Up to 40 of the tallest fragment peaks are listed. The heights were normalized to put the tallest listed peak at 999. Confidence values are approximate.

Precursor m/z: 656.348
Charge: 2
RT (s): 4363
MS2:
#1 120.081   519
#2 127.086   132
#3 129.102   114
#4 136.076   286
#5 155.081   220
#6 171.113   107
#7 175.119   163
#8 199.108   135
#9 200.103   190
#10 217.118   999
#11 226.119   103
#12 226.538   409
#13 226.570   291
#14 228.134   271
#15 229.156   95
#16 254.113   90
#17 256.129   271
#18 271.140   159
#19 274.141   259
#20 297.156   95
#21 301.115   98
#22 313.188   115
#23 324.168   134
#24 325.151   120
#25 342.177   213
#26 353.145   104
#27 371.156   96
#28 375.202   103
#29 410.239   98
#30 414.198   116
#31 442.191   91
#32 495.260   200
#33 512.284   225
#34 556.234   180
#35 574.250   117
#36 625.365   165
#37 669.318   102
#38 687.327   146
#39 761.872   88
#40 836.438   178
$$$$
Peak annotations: 127.086 -> internal GP-CO, 155.081 -> internal GP, 171.113 -> internal IG, 199.108 -> y2-H2O, 200.103 -> b2, 217.118 -> y2, 228.134 -> internal IGG, 254.113 -> b3-NH3, 256.129 -> y3-H2O, 271.140 -> b3, 274.141 -> y3, 301.115 -> internal GGAD, 313.188 -> internal AAIG, 324.168 -> b4-H2O, 325.151 -> b4-NH3, 342.177 -> b4, 371.156 -> y4-H2O, 442.191 -> y5-H2O, 495.260 -> b6-NH3, 512.284 -> b6, 556.234 -> y7-H2O, 574.250 -> y7, 625.365 -> b7, 669.318 -> y8-H2O, 687.327 -> y8
Likeliest peptide: QAAAIGIIGGADGPT
Probability: 99%
Other contenders: nothing close
Modified residues: none
Molecular formula: C56H94N16O20
Intensity explained: 64%
Bonds covered: 8 of 14
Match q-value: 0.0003
From protein: Sodium ion-translocating decarboxylase subunit beta (CBS1_05675, A0ABX5QS03)
Position in protein: 144-158
Organism: Fervidobacterium changbaicum
Observed mass: 1310.681 Da
Order taken from the database: Q1-A2, I5-G6, G9-D12, P14-T15

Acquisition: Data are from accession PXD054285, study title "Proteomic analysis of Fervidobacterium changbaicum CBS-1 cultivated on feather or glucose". Derived from Fervidobacterium changbaicum. Sample details: strain: CBS-1; genome: CP026721. Proteolysis: trypsin. Instrument | Orbitrap Exploris 480.